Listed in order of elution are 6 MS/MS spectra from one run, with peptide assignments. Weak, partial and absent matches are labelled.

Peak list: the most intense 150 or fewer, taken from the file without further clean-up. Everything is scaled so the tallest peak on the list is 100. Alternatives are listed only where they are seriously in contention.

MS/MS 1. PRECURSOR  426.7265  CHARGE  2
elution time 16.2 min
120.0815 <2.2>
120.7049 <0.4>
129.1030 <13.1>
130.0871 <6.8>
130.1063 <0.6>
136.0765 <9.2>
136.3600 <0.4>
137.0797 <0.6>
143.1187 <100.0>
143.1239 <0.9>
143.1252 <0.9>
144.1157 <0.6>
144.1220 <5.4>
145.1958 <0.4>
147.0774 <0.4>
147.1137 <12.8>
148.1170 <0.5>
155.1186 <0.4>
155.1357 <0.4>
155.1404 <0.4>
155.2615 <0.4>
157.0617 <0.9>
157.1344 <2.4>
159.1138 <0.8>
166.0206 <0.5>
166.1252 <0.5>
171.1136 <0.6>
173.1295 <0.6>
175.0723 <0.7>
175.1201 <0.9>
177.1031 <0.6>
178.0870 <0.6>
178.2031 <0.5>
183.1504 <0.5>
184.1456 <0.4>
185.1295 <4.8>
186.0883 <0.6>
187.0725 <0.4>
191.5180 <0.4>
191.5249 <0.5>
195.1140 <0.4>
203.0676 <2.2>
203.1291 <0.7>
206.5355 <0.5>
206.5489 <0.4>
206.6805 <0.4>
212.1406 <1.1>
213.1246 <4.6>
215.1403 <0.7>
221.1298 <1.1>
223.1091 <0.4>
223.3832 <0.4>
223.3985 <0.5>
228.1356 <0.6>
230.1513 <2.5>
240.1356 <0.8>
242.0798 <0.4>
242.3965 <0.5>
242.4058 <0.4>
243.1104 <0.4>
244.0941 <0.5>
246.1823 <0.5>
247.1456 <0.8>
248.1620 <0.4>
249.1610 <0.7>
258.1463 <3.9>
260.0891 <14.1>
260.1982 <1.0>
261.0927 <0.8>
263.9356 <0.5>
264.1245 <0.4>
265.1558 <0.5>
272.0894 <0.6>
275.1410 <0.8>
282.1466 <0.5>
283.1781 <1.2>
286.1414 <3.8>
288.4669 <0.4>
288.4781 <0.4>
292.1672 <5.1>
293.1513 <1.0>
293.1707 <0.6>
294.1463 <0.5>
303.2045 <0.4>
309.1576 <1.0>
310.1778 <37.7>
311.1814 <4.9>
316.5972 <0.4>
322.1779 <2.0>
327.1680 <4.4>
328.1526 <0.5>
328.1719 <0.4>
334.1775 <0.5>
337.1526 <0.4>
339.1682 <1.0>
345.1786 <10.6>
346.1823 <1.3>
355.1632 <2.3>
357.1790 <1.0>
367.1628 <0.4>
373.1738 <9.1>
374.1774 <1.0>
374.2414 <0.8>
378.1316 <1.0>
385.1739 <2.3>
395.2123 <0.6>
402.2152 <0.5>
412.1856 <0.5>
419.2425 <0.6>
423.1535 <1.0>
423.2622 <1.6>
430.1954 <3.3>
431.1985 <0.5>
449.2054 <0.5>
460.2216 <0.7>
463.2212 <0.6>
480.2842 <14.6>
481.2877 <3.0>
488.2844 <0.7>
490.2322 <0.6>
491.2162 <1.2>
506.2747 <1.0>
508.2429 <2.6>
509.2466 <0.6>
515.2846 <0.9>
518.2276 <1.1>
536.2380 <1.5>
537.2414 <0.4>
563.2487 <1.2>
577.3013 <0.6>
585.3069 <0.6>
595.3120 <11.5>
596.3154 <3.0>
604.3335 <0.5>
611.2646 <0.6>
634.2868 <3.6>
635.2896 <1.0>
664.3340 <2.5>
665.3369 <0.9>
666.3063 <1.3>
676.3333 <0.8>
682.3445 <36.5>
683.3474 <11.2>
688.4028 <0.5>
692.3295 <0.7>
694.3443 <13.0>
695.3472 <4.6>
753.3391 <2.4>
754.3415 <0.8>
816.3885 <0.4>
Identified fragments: y(1) +K 147.1137; y(2) +Y 310.1778; y(3) +I 423.2622; y(4) +G 480.2842; y(5) +D 595.3120; y(6) +S 682.3445; b(1) +[Carbamidomethyl]-I 171.1136; b(2) +S 258.1463; b(3) +D 373.1738; b(4) +G 430.1954; y(1)-H2O 129.1030; y(1)-NH3 130.0871; y(2)-H2O 292.1672; y(2)-NH3 293.1513; y(5)-H2O 577.3013; y(6)-H2O 664.3340; b(2)-H2O 240.1356; b(3)-H2O 355.1632; b(4)-H2O 412.1856; a(1) 143.1187; a(2) 230.1513; a(3) 345.1786; int. SD-CO 175.0723; int. SD 203.0676; int. SDG-H2O 242.0798; int. SDG 260.0891; int. DGI 286.1414; int. GIY 334.1775; int. DGIY 449.2054; imm(Y) 136.0765; y(1)-H2O iso1 130.1063; imm(Y) iso1 137.0797; y(1) iso1 148.1170; int. SDG iso1 261.0927; y(2)-H2O iso1 293.1707; y(2) iso1 311.1814; a(3) iso1 346.1823; b(3) iso1 374.1774; b(4) iso1 431.1985; y(4) iso1 481.2877; y(5) iso1 596.3154; y(6)-H2O iso1 665.3369; y(6) iso1 683.3474
Shortlist:
1) [Carbamidomethyl]-ISDGIYK | 0.90

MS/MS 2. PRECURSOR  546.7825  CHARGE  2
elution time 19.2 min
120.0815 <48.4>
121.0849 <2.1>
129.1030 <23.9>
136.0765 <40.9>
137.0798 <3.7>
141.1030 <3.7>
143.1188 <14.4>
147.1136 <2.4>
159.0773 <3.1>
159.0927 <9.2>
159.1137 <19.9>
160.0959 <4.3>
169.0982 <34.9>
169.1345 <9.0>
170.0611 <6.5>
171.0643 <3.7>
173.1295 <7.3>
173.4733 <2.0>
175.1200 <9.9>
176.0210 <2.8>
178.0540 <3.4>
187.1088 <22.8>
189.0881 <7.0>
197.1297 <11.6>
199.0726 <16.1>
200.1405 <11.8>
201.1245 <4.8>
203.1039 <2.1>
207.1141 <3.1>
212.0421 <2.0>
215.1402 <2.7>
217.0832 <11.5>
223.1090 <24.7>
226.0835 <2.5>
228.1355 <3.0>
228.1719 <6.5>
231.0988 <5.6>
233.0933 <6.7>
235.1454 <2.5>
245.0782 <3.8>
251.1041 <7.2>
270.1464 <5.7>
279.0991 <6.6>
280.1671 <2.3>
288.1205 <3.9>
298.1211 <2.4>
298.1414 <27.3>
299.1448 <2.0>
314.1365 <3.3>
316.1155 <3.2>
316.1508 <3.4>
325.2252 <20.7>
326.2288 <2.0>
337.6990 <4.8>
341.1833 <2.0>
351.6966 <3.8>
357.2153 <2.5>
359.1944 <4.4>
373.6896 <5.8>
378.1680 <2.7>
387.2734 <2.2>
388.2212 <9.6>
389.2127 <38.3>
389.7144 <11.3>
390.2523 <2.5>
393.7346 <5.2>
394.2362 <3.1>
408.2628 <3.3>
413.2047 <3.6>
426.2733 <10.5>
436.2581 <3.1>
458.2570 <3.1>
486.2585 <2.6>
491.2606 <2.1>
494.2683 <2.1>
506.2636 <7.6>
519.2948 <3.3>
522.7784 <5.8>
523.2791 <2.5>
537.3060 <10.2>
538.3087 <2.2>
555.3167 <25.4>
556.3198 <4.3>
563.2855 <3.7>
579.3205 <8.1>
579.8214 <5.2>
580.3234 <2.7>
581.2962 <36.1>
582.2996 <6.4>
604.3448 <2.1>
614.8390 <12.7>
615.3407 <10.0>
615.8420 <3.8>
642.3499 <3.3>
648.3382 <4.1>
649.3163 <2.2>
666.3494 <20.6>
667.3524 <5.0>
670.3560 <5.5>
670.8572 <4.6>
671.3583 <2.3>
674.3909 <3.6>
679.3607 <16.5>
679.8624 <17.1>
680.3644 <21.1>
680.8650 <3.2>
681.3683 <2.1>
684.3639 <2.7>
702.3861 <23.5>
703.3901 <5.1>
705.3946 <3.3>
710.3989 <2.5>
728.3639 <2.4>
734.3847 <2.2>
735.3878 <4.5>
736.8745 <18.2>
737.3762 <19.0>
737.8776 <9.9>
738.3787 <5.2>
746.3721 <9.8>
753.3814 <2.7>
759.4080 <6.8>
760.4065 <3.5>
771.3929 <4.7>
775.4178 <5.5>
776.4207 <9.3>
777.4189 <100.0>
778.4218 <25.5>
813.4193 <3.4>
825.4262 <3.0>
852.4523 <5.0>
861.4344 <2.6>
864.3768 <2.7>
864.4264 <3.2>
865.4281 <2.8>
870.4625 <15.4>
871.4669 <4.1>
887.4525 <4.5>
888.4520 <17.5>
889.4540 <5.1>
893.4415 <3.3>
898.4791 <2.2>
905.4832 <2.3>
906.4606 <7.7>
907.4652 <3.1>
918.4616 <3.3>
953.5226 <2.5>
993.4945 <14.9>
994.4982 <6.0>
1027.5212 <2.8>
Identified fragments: y(2) +FG 223.1090; y(5) +KTE 581.2962; y(6) +V 680.3644; y(7) +P 777.4189; y(7)^2 389.2127; y(8) +E 906.4606; y(9) +S 993.4945; b(2) +VS 187.1088; b(3) +E 316.1508; b(4) +P 413.2047; b(8) 870.4625; y(5)-H2O 563.2855; y(7)-H2O 759.4080; y(8)-H2O 888.4520; b(2)-H2O 169.0982; b(3)-H2O 298.1414; b(5)-H2O 494.2683; b(8)-H2O 852.4523; a(2) 159.1137; int. PV-CO 169.1345; int. SE-CO 189.0881; int. PV 197.1297; int. SE-H2O 199.0726; int. TE-CO 203.1039; int. SE 217.0832; int. VK 228.1719; int. TE 231.0988; int. SEP 314.1365; int. PVK 325.2252; int. KTE-H2O 341.1833; int. KTE 359.1944; int. TEF 378.1680; int. PVKT 426.2733; int. KTEF 506.2636; int. PVKTE 555.3167; int. PVKTEF 702.3861; imm(F) 120.0815; imm(F) iso1 121.0849; b(3)-H2O iso1 299.1448; int. PVK iso1 326.2288; y(7)^2 iso1 389.7144; int. PVKTE iso1 556.3198; y(5) iso1 582.2996; y(6) iso1 681.3683; int. PVKTEF iso1 703.3901; y(7)-H2O iso1 760.4065; y(7) iso1 778.4218; b(8) iso1 871.4669; y(8)-H2O iso1 889.4540; y(8) iso1 907.4652; y(9) iso1 994.4982
Shortlist:
1) VSEPVKTEFG | 0.99

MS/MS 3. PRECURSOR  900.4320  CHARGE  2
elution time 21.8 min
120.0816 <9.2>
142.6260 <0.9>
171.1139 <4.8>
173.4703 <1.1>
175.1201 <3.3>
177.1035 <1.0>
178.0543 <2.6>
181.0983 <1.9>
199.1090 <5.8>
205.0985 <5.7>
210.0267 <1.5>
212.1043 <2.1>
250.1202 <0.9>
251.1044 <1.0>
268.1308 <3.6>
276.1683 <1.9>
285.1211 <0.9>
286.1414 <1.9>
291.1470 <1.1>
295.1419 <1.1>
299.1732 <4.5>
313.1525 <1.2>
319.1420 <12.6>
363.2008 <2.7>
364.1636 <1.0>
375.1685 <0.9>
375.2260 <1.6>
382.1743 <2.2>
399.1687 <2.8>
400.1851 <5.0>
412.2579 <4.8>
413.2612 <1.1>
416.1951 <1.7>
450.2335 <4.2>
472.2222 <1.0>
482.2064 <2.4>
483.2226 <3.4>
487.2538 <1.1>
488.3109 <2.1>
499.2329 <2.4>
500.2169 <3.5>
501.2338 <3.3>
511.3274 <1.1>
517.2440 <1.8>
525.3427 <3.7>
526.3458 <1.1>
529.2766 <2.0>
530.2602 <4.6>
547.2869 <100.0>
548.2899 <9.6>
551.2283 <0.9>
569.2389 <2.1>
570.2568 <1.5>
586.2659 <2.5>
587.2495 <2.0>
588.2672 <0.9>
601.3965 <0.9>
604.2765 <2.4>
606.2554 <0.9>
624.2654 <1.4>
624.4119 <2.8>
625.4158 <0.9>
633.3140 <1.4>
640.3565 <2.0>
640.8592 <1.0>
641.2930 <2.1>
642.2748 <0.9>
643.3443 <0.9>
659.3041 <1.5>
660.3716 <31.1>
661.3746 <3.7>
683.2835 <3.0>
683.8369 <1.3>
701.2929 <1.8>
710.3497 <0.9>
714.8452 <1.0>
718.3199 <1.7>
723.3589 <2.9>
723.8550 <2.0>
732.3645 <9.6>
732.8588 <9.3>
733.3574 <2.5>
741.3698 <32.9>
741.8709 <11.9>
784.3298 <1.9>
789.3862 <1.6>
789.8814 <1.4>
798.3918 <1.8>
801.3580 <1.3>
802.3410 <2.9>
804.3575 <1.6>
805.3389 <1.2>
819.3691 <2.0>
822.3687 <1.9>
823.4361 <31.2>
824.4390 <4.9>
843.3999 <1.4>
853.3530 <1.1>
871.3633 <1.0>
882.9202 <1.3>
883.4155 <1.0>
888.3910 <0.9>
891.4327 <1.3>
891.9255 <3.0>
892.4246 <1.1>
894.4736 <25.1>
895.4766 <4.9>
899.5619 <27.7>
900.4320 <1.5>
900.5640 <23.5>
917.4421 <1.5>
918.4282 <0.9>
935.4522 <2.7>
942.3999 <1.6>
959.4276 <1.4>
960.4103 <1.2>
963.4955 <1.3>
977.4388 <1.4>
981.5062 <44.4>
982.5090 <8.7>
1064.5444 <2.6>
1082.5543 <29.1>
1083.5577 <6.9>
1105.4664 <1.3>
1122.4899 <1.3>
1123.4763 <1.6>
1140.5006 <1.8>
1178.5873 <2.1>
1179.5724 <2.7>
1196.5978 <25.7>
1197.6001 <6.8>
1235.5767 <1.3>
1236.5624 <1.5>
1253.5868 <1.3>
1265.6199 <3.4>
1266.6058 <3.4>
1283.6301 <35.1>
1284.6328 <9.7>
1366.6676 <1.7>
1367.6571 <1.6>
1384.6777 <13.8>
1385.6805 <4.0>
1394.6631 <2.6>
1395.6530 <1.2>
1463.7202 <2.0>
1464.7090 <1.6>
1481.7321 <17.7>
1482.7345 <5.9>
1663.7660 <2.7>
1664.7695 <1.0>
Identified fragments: y(1) +R 175.1201; y(2) +T 276.1683; y(3) +S 363.2008; y(4) +S 450.2335; y(5) +P 547.2869; y(6) +L 660.3716; y(7) +Y 823.4361; y(8) +A 894.4736; y(9) +S 981.5062; y(10) +T 1082.5543; y(11) +N 1196.5978; y(12) +S 1283.6301; y(13) +T 1384.6777; y(14) +P 1481.7321; y(14)^2 741.3698; y(15)^2 +N 798.3918; b(2) +FG 205.0985; b(3) +N 319.1420; b(4) +P 416.1951; b(5) +T 517.2440; b(6) +S 604.2765; b(7) +N 718.3199; b(8) +T 819.3691; b(10) +SA 977.4388; b(11) +Y 1140.5006; b(12) +L 1253.5868; y(5)-H2O 529.2766; y(5)-NH3 530.2602; y(6)-NH3 643.3443; y(9)-H2O 963.4955; y(10)-H2O 1064.5444; y(11)-H2O 1178.5873; y(11)-NH3 1179.5724; y(12)-H2O 1265.6199; y(12)-NH3 1266.6058; y(12)-H2O^2 633.3140; y(13)-H2O 1366.6676; y(13)-H2O^2 683.8369; y(14)-H2O 1463.7202; y(14)-H2O^2 732.3645; y(15)-H2O^2 789.3862; b(4)-NH3 399.1687; b(5)-H2O 499.2329; b(5)-NH3 500.2169; b(6)-H2O 586.2659; b(6)-NH3 587.2495; b(7)-NH3 701.2929; b(8)-H2O 801.3580; b(8)-NH3 802.3410; b(9)-H2O 888.3910; b(10)-H2O 959.4276; b(10)-NH3 960.4103; b(11)-H2O 1122.4899; b(11)-NH3 1123.4763; b(12)-H2O 1235.5767; b(12)-NH3 1236.5624; a(2) 177.1035; a(3) 291.1470; prec-H2O^2 891.4327; prec-NH3^2 891.9255; prec^2 900.4320; int. PT-CO 171.1139; int. PT-H2O 181.0983; int. PT 199.1090; int. NP 212.1043; int. PTS-H2O 268.1308; int. PTS 286.1414; int. NPT-H2O 295.1419; int. NPT 313.1525; int. NPTS 400.1851; int. PTSNT 501.2338; int. PTSNTS 588.2672; imm(F) 120.0816; y(5) iso1 548.2899; y(6) iso1 661.3746; y(14)^2 iso1 741.8709; y(15)-H2O^2 iso1 789.8814; y(7) iso1 824.4390; prec-NH3^2 iso1 892.4246; y(8) iso1 895.4766; y(9) iso1 982.5090; y(10) iso1 1083.5577; y(11) iso1 1197.6001; y(12) iso1 1284.6328; y(13) iso1 1385.6805; y(14) iso1 1482.7345
Shortlist:
1) FGNPTSNTSAYLPSSTR | 0.99

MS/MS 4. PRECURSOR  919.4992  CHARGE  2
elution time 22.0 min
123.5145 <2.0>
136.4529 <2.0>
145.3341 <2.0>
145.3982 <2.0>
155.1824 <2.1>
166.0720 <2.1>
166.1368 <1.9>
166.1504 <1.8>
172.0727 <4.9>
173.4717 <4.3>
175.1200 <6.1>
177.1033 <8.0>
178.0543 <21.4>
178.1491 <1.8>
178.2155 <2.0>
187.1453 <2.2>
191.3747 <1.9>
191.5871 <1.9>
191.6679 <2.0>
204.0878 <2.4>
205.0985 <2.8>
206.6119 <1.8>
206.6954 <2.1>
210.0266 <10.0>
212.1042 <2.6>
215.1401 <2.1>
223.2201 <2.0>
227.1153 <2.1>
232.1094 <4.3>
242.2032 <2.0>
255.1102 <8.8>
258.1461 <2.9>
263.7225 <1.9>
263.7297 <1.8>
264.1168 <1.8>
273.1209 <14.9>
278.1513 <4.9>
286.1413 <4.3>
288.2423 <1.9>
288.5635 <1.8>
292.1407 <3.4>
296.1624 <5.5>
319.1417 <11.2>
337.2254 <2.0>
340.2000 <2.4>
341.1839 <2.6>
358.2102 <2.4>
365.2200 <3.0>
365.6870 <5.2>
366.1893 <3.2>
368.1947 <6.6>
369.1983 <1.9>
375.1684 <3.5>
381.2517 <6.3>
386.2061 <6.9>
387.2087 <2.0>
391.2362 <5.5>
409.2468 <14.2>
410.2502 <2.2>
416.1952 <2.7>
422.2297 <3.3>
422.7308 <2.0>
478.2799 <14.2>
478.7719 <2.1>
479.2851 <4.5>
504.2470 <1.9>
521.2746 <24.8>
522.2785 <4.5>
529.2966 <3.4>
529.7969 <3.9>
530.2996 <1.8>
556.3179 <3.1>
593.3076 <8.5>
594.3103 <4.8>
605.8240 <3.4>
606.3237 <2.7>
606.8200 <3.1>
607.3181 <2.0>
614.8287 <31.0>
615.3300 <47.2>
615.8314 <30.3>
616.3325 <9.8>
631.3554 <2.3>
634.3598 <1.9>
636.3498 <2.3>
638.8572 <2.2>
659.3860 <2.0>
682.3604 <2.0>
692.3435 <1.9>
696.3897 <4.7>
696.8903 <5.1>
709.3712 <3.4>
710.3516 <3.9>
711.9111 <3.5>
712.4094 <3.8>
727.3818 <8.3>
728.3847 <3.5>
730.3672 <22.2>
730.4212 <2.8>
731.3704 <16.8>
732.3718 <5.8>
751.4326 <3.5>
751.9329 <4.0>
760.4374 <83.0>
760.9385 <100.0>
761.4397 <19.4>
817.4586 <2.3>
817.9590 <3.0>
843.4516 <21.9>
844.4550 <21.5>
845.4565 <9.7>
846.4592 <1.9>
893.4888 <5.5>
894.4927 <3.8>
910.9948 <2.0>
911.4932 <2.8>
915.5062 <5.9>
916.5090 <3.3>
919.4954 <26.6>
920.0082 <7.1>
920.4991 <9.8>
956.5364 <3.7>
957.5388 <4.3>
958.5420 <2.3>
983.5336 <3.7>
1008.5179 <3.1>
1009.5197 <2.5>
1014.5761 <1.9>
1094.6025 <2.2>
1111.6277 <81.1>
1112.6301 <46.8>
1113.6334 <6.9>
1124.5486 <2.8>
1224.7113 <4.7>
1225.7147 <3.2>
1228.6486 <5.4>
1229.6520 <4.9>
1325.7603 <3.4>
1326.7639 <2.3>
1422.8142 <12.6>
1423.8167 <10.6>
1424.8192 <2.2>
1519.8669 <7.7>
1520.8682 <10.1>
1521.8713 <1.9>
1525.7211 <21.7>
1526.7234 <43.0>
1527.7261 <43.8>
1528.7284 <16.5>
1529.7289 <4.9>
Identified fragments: y(6) 659.3860; y(7) +A 730.4212; y(10) +GGA 915.5062; y(11) +V 1014.5761; y(12) +P 1111.6277; y(12)^2 556.3179; y(13) +I 1224.7113; y(14) +T 1325.7603; y(15) +P 1422.8142; y(15)^2 711.9111; y(16) +P 1519.8669; y(16)^2 760.4374; y(17)^2 +N 817.4586; b(2) +GF 205.0985; b(3) +N 319.1417; b(4) +P 416.1952; b(7) +PTI 727.3818; y(7)-H2O 712.4094; y(12)-NH3 1094.6025; y(16)-H2O^2 751.4326; b(7)-H2O 709.3712; b(7)-NH3 710.3516; a(2) 177.1033; prec-NH3^2 910.9948; int. PPT-H2O 278.1513; int. PPT 296.1624; int. PPTI 409.2468; int. PPTI iso1 410.2502; b(7) iso1 728.3847; y(16)-H2O^2 iso1 751.9329; y(16)^2 iso1 760.9385; y(16)^2 iso2 761.4397; y(17)^2 iso1 817.9590; prec-NH3^2 iso1 911.4932; y(10) iso1 916.5090; y(12) iso1 1112.6301; y(12) iso2 1113.6334; y(13) iso1 1225.7147; y(14) iso1 1326.7639; y(15) iso1 1423.8167; y(15) iso2 1424.8192; y(16) iso1 1520.8682; y(16) iso2 1521.8713
Shortlist:
1) GFNPPTIPVGGAATGTRPK | 0.99

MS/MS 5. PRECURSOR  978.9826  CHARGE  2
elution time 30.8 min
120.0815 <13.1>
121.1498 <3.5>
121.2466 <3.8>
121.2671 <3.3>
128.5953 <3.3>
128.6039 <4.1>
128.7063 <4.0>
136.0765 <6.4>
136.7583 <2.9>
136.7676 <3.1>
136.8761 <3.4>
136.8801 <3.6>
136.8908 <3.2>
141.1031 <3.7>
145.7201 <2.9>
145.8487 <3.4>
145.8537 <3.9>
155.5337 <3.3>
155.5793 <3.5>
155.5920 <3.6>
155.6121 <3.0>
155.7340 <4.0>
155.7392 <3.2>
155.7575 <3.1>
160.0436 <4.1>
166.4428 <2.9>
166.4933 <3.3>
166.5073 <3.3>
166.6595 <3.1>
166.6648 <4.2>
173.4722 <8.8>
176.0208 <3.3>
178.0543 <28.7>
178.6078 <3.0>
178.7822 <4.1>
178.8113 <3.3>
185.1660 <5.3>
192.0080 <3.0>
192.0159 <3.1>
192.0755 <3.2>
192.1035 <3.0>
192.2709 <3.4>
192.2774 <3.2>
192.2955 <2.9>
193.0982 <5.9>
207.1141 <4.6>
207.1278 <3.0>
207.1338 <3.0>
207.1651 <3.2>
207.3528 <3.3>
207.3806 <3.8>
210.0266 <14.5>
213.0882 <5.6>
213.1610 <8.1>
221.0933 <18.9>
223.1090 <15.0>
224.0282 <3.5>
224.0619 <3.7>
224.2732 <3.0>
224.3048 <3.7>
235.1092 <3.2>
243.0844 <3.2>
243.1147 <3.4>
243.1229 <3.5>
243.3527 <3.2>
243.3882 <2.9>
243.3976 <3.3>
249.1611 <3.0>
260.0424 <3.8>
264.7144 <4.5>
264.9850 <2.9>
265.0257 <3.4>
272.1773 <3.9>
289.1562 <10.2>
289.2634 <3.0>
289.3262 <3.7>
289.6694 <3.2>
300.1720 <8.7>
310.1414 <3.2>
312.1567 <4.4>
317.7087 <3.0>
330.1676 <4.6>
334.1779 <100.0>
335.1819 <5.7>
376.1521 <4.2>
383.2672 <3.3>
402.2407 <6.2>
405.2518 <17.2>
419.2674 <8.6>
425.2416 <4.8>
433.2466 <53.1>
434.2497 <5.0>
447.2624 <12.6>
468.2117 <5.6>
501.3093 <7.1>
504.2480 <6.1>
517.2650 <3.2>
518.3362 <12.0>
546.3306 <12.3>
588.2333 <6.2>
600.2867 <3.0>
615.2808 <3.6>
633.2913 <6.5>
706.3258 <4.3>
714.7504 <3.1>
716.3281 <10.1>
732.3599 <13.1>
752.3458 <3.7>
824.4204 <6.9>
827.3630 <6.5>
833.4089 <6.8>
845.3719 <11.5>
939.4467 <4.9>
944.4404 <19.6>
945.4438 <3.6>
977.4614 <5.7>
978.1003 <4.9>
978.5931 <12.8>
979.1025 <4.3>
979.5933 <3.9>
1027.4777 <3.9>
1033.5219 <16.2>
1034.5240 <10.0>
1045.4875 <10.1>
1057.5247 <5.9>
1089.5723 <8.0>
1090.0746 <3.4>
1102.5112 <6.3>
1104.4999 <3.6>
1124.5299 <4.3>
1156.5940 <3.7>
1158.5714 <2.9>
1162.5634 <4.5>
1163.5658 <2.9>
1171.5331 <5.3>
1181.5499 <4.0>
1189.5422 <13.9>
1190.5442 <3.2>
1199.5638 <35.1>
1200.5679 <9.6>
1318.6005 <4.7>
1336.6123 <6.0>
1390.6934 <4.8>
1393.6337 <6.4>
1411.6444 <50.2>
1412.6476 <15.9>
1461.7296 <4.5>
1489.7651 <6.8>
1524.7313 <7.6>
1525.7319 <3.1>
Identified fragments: y(2) +FG 223.1090; y(3) +S 310.1414; y(5) +TG 468.2117; y(8) +KEV 824.4204; y(9) +D 939.4467; y(10) +Y 1102.5112; y(11) +P 1199.5638; y(11)^2 600.2867; y(13) +PD 1411.6444; y(13)^2 706.3258; y(14) +L 1524.7313; b(2) +GY 221.0933; b(3) +I 334.1779; b(4) +V 433.2466; b(5) +L 546.3306; b(12) 1390.6934; b(13) +V 1489.7651; y(11)-H2O 1181.5499; y(13)-H2O 1393.6337; a(2) 193.0982; a(4) 405.2518; a(5) 518.3362; int. IV-CO 185.1660; int. SF-CO 207.1141; int. PD 213.0882; int. IV 213.1610; int. SF 235.1092; int. EVT-H2O 312.1567; int. EVT 330.1676; int. DPY 376.1521; int. VLPD 425.2416; int. PYDK 504.2480; int. PDPYD 588.2333; int. PYDKE 633.2913; int. PDPYDK 716.3281; int. PYDKEV 732.3599; imm(F) 120.0815; imm(Y) 136.0765; b(3) iso1 335.1819; b(4) iso1 434.2497; y(11) iso1 1200.5679; y(13) iso1 1412.6476; y(14) iso1 1525.7319
Shortlist:
1) GYIVLPDPYDKEVTGSFG | 0.99

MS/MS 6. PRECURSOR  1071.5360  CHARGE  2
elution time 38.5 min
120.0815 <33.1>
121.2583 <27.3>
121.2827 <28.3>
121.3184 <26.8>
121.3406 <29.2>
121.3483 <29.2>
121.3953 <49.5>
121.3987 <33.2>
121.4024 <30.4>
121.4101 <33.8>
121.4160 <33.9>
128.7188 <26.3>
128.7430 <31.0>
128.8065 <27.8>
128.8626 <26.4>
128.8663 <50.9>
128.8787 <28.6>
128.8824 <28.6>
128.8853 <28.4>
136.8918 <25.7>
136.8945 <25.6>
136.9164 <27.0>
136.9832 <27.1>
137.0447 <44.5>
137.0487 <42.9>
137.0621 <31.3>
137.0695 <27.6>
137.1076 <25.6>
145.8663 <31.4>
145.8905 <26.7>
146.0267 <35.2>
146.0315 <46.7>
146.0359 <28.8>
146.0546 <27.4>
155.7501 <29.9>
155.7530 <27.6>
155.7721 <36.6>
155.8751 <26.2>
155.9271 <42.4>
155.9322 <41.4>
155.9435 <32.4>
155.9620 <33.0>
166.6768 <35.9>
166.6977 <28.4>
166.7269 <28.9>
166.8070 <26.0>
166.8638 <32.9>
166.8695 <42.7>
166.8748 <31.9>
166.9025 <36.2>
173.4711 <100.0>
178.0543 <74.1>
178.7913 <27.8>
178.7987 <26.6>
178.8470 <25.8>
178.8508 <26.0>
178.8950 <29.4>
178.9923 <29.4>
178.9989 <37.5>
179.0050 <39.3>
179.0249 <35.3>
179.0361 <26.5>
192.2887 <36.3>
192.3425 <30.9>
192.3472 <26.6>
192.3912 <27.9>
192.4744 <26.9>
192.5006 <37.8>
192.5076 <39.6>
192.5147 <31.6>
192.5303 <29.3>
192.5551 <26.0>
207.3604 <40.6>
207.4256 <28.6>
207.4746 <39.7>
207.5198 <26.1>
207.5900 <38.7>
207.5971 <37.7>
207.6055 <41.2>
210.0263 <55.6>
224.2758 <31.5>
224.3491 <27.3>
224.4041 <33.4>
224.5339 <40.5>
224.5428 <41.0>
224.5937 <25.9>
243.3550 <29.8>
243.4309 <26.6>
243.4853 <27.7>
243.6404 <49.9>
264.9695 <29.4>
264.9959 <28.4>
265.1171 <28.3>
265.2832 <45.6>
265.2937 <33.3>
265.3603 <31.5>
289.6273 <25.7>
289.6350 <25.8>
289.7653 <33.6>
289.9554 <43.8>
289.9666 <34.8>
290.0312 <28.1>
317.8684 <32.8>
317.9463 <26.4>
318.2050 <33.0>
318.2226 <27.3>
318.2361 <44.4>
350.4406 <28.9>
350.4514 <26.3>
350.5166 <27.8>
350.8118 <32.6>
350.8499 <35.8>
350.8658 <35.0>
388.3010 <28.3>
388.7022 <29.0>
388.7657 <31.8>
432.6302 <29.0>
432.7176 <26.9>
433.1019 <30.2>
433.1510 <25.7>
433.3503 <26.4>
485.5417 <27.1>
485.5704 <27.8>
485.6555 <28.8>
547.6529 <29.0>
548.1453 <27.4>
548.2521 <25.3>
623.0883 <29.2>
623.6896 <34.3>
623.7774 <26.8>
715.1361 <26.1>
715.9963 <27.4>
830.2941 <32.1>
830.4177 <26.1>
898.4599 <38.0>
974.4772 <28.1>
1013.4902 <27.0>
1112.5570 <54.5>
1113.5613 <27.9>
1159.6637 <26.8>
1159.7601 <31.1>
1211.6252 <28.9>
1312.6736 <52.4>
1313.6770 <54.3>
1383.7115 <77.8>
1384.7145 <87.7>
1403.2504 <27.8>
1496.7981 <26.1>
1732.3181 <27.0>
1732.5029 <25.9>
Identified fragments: y(6) 898.4599; y(7) +D 1013.4902; y(8) +V 1112.5570; y(9) +V 1211.6252; y(10) +T 1312.6736; y(11) +A 1383.7115; y(12) +I 1496.7981; imm(F) 120.0815; y(8) iso1 1113.5613; y(10) iso1 1313.6770; y(11) iso1 1384.7145
Shortlist:
1) FQDPGTIATVVDNYLFWR | 0.75

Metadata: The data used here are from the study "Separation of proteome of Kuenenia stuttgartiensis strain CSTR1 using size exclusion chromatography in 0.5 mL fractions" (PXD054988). The sample was obtained from Candidatus Kuenenia stuttgartensis. Cell extract of the anammox bacterium Kuenenia stuttgartiensis strain CSTR1 was separated by size exclusion chromatography into 0.5 mL fractions. Each fraction and the crude extract were analysed by shotgun proteomics to map protein elution profiles. French press lysis, SEC (Superdex 200, 100 mM ammonium bicarbonate), GAPDH internal standard, DTT/IAA, trypsin digestion, C18 desalting, nano-LC-MS/MS on Orbitrap Fusion, 60 min gradient. Sample conditions: run type: fraction series; strain: CSTR1; material: cell extract; extract: size exclusion fraction F3 (0.5 mL); fraction: F3. Enzymatic digestion was performed using trypsin. Recorded with HCD fragmentation (instrument: Orbitrap Fusion).